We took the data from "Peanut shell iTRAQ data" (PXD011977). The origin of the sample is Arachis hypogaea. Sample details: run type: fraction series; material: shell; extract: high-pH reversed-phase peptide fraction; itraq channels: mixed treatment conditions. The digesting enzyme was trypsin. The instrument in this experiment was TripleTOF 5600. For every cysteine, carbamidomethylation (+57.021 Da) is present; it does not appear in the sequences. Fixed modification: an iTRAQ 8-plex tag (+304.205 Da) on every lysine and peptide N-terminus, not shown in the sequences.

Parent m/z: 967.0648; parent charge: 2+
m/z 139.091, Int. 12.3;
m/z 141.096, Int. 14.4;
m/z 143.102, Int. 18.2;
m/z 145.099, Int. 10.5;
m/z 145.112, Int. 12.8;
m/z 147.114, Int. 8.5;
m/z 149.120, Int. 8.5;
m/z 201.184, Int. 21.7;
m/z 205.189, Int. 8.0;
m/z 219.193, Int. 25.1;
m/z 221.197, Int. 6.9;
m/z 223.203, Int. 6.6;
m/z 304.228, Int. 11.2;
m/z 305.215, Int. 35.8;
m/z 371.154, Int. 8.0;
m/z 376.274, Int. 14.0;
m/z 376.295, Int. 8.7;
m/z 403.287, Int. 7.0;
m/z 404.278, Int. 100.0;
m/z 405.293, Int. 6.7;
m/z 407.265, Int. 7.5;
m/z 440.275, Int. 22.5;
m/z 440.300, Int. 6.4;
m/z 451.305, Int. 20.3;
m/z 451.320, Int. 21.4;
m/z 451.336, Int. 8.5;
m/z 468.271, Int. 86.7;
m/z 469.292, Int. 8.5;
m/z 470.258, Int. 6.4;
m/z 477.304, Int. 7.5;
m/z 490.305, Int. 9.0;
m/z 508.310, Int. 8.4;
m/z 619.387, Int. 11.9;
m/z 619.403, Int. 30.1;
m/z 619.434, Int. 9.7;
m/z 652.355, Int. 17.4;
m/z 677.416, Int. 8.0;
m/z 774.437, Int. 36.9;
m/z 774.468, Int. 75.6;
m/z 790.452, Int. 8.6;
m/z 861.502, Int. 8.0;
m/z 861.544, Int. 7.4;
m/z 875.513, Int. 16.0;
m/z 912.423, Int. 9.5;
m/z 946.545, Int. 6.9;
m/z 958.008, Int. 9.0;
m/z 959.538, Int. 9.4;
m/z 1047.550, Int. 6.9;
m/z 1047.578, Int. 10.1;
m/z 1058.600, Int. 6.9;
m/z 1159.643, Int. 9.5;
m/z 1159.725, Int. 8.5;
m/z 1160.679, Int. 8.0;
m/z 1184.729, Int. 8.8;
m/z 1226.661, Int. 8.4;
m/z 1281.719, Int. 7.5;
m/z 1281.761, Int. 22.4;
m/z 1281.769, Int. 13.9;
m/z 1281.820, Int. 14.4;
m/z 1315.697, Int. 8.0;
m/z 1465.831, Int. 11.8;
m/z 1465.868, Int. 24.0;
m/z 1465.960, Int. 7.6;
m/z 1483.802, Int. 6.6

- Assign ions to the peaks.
  451.32 (y1); 677.42 (y3); 774.47 (y4); 875.51 (y5); 1184.73 (y8); 1281.77 (y9); 1465.87 (y11); 468.27 (b1); 652.36 (b3); 959.54 (b6); 1058.60 (b7); 440.28 (a1); 407.27 (internal PPLV); 508.31 (internal PPLVT)

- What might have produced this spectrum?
  YPSPPLVTPPEK (0.99)
Another precursor seems to contribute: VPSGEIWAGNPAK, 2+, precursor 967.55. Ions: 619.40 (y3); 861.50 (y6); 1160.68 (y8); 1315.70 (b10)